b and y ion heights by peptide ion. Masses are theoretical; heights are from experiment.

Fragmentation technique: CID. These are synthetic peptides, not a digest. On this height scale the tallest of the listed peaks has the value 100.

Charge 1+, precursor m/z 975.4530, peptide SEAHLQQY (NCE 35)
```
[310.140 2.0] y2,
[425.178 24.0] b4,
[438.198 2.0] y3,
[538.262 73.0] b5,
[551.282 5.0] y4,
[666.321 79.0] b6,
[688.341 30.0] y5,
[759.378 54.0] y6,
[794.379 100.0] b7
```

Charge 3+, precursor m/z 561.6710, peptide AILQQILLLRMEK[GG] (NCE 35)
```
[185.128 5.0] b2,
[261.156 5.0] y1,
[298.213 3.0] b3,
[339.174 2.0] y4²⁺,
[390.198 1.0] y2,
[395.716 2.0] y5²⁺,
[426.271 2.0] b4,
[452.258 7.0] y6²⁺,
[508.800 4.0] y7²⁺,
[521.239 4.0] y3,
[554.330 2.0] b5,
[581.887 4.0] b10²⁺,
[629.371 8.0] y9²⁺,
[647.407 1.0] b11²⁺,
[667.414 3.0] b6,
[677.340 8.0] y4,
[693.400 13.0] y10²⁺,
[711.929 3.0] b12²⁺,
[749.942 100.0] y11²⁺,
[780.498 3.0] b7,
[790.424 2.0] y5,
[806.484 2.0] y12²⁺,
[893.582 2.0] b8,
[903.508 1.0] y6
```

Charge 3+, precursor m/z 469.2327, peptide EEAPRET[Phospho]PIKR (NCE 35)
```
[175.119 7.0] y1,
[257.179 100.0] y4²⁺,
[259.092 5.0] b2,
[303.214 13.0] y2,
[330.130 2.0] b3,
[347.686 23.0] y5²⁺,
[412.207 5.0] y6²⁺,
[416.298 14.0] y3,
[427.182 2.0] b4,
[447.174 3.0] b7²⁺,
[490.258 29.0] y7²⁺,
[495.700 1.0] b8²⁺,
[513.351 10.0] y4,
[538.784 64.0] y8²⁺,
[574.303 49.0] y9²⁺,
[616.290 3.0] b10²⁺,
[638.824 3.0] y10²⁺,
[694.365 29.0] y5,
[712.326 2.0] b6
```

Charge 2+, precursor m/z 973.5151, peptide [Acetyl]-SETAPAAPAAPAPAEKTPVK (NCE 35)
```
[343.234 10.0] y3,
[360.140 4.0] b3,
[431.177 18.0] b4,
[444.282 4.0] y4,
[528.230 2.0] b5,
[554.822 2.0] y11²⁺,
[572.377 3.0] y5,
[599.267 5.0] b6,
[638.867 18.0] y13²⁺,
[670.304 12.0] b7,
[674.385 9.0] y14²⁺,
[701.419 2.0] y6,
[758.430 68.0] y16²⁺,
[767.357 1.0] b8,
[793.949 9.0] y17²⁺,
[838.394 1.0] b9,
[844.473 7.0] y18²⁺,
[869.509 18.0] y8,
[900.462 2.0] b19²⁺,
[909.431 7.0] b10,
[940.546 2.0] y9,
[1037.599 48.0] y10,
[1108.636 11.0] y11,
[1179.673 3.0] y12,
[1276.726 100.0] y13,
[1347.763 8.0] y14,
[1418.800 3.0] y15,
[1515.853 26.0] y16,
[1586.890 1.0] y17,
[1603.796 7.0] b17,
[1799.917 2.0] b19
```

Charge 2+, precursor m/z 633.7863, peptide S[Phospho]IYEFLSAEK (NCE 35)
```
[274.158 3.0] y5²⁺,
[276.155 10.0] y2,
[281.090 19.0] b2,
[347.193 26.0] y3,
[412.213 5.0] y7²⁺,
[434.225 100.0] y4,
[444.153 30.0] b3,
[493.745 39.0] y8²⁺,
[547.309 48.0] y5,
[550.287 8.0] y9²⁺,
[573.196 41.0] b4,
[694.377 62.0] y6,
[720.264 15.0] b5,
[823.420 56.0] y7,
[833.348 15.0] b6,
[920.380 7.0] b7,
[986.483 56.0] y8,
[991.417 4.0] b8,
[1099.567 1.0] y9,
[1120.460 13.0] b9
```

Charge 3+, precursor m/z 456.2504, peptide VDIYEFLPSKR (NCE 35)
```
[215.103 18.0] b2,
[244.153 3.0] y4²⁺,
[300.695 3.0] y5²⁺,
[328.187 5.0] b3,
[374.229 9.0] y6²⁺,
[438.751 21.0] y7²⁺,
[487.299 7.0] y4,
[520.282 44.0] y8²⁺,
[576.824 100.0] y9²⁺,
[620.293 2.0] b5,
[634.338 41.0] y10²⁺,
[767.361 2.0] b6
```

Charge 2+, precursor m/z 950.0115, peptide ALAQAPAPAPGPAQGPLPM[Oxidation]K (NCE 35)
```
[384.224 3.0] b4,
[391.201 12.0] y3,
[455.261 18.0] b5,
[552.314 4.0] b6,
[554.795 3.0] y11²⁺,
[590.313 1.0] y12²⁺,
[601.338 3.0] y5,
[623.351 28.0] b7,
[638.840 9.0] y13²⁺,
[658.359 12.0] y6,
[674.358 2.0] y14²⁺,
[720.404 3.0] b8,
[722.884 64.0] y15²⁺,
[758.403 35.0] y16²⁺,
[786.418 5.0] y7,
[791.441 45.0] b9,
[822.432 8.0] y17²⁺,
[857.951 14.0] y18²⁺,
[888.494 3.0] b10,
[914.493 2.0] y19²⁺,
[1011.529 2.0] y10,
[1108.582 81.0] y11,
[1113.605 5.0] b13,
[1179.619 2.0] y12,
[1241.664 9.0] b14,
[1276.672 81.0] y13,
[1298.685 3.0] b15,
[1347.709 5.0] y14,
[1444.762 100.0] y15,
[1508.822 21.0] b17,
[1515.799 7.0] y16
```